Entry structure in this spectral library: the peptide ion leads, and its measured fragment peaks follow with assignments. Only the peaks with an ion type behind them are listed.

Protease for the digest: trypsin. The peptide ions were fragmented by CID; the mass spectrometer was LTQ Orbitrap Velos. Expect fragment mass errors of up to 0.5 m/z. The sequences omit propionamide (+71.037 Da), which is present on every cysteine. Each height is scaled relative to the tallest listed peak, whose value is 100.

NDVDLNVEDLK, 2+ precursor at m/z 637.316
230.04 [11] = b2
312.18 [3] = b3-NH3
329.11 [25] = b3
375.21 [6] = y3
444.17 [8] = b4
504.27 [16] = y4
522.94 [5] = y9++
529.33 [4] = a5
540.34 [4] = b5-NH3
557.28 [10] = b5
580.28 [10] = y10++
603.42 [13] = y5
604.58 [5] = y5 M+1
654.34 [3] = b6-NH3
671.41 [3] = b6
717.42 [40] = y6
753.39 [6] = b7-NH3
770.38 [10] = b7
830.52 [24] = y7
882.49 [3] = b8-NH3
899.50 [5] = b8
945.54 [100] = y8
946.64 [5] = y8 M+1
1044.58 [55] = y9
1045.60 [7] = y9 M+1
1110.59 [3] = b10-NH3
1127.60 [5] = b10
Match confidence: 0.99

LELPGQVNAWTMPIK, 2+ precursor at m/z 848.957
357.28 [3] = y3
589.45 [2] = y5
671.45 [100] = y12++
727.98 [42] = y13++
737.54 [3] = b7
775.66 [4] = y6
922.61 [2] = b9
960.52 [10] = y8
961.49 [2] = y8 M+1
1059.66 [6] = y9
1108.68 [2] = b10
1244.63 [2] = y11
1340.75 [5] = b12
1341.79 [20] = y12
Match confidence: 0.99

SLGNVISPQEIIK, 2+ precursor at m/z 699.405
372.19 [4] = b4
443.27 [3] = a5
453.29 [10] = b5-H2O
454.25 [19] = b5-NH3
471.27 [19] = b5
566.41 [10] = b6-H2O
567.36 [13] = b6-NH3
584.37 [18] = b6
585.46 [4] = b6 M+1
599.44 [7] = y11++
653.44 [7] = b7-H2O
654.41 [11] = b7-NH3
671.30 [17] = b7
727.47 [22] = y6
728.50 [4] = y6 M+1
796.54 [4] = y7-H2O
814.53 [91] = y7
815.49 [15] = y7 M+1
927.60 [100] = y8
928.62 [18] = y8 M+1
1026.70 [10] = y9
1138.72 [5] = b11
1197.78 [3] = y11
1251.82 [8] = b12
1252.76 [4] = b12 M+1
Match confidence: 0.99

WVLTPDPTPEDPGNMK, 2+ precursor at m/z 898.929
286.12 [4] = b2
399.24 [3] = b3
472.34 [3] = a4
482.28 [8] = b4-H2O
483.27 [2] = b4-H2O M+1
500.36 [12] = b4
501.37 [2] = b4 M+1
528.35 [3] = y5-H2O
543.47 [3] = y10++
546.32 [69] = y5
547.31 [11] = y5 M+1
579.45 [2] = b5-H2O
649.47 [25] = y12++
661.36 [4] = y6
694.51 [2] = b6-H2O
700.00 [18] = y13++
712.52 [9] = b6
713.45 [2] = b6 M+1
747.57 [10] = y14-H2O++
756.50 [13] = y14++
887.48 [16] = y8
888.50 [6] = y8 M+1
1067.60 [2] = y10-H2O
1085.60 [40] = y10
1086.62 [15] = y10 M+1
1136.62 [3] = b10
1200.58 [4] = y11
1201.58 [2] = y11 M+1
1233.68 [8] = b11-H2O
1234.74 [5] = b11-H2O M+1
1251.70 [48] = b11
1252.67 [23] = b11 M+1
1279.69 [2] = y12-H2O
1280.77 [2] = y12-NH3
1297.67 [100] = y12
1298.65 [40] = y12 M+1
1398.75 [17] = y13
1399.72 [8] = y13 M+1
1511.74 [8] = y14
1512.85 [4] = y14 M+1
Match confidence: 0.99